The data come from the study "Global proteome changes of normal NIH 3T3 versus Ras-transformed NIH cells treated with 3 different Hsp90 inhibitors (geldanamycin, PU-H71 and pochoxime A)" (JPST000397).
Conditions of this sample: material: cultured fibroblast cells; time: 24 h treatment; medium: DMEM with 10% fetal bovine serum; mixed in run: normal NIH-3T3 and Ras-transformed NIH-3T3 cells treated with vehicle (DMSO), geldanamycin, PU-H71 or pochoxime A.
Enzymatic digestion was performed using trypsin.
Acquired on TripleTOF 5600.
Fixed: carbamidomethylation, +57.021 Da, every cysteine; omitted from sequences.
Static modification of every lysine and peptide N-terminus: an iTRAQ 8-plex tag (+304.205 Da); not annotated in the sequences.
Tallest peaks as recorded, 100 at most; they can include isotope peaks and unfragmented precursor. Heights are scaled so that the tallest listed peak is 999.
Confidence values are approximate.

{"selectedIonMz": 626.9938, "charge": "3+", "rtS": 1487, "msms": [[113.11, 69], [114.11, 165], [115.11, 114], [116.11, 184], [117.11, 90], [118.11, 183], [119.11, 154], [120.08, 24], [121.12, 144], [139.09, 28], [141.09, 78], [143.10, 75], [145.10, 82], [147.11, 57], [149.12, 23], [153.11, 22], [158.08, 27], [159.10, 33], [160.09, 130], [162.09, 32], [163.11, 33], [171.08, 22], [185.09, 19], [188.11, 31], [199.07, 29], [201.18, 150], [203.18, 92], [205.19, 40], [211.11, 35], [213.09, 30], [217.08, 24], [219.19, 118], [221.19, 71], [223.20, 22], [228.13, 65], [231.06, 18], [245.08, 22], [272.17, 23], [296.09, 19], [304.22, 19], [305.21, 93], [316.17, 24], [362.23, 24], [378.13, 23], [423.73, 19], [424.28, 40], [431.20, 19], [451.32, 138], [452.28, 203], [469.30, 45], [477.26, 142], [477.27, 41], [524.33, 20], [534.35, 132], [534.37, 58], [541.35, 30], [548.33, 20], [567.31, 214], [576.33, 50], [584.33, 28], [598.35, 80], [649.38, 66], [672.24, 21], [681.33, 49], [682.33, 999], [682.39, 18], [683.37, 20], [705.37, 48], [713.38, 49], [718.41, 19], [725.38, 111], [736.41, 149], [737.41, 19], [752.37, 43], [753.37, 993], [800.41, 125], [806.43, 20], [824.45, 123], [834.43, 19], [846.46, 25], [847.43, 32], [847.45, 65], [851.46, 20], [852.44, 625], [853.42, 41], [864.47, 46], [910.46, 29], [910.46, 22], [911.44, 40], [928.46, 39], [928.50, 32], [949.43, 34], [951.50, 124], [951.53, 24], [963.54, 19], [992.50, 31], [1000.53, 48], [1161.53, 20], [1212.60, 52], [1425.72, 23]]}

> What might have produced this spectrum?
FDDAVVQSDM[Oxidation]K
Est. probability: 99%

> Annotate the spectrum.
tag reporter = 113.11; tag reporter = 114.11; tag reporter = 115.11; tag reporter = 116.11; tag reporter = 117.11; tag reporter = 118.11; tag reporter = 119.11; tag reporter = 121.12; internal VQ = 228.13; internal DD = 231.06; intact tag = 305.21; a1 = 424.28; y1 = 451.32; b1 = 452.28; y2-CH4SO = 534.35; b2 = 567.31; y2 = 598.35; y3-CH4SO = 649.38; b3 = 682.33; y3 = 713.38; a4 = 725.38; y4-CH4SO = 736.41; y4-CH4SO+i = 737.41; b4 = 753.37; y4 = 800.41; a5 = 824.45; b5-H2O = 834.43; b5 = 852.44; y5-CH4SO = 864.47; y5-H2O = 910.46; y5-NH3 = 911.44; y5 = 928.46; b6 = 951.50; y6-CH4SO = 963.54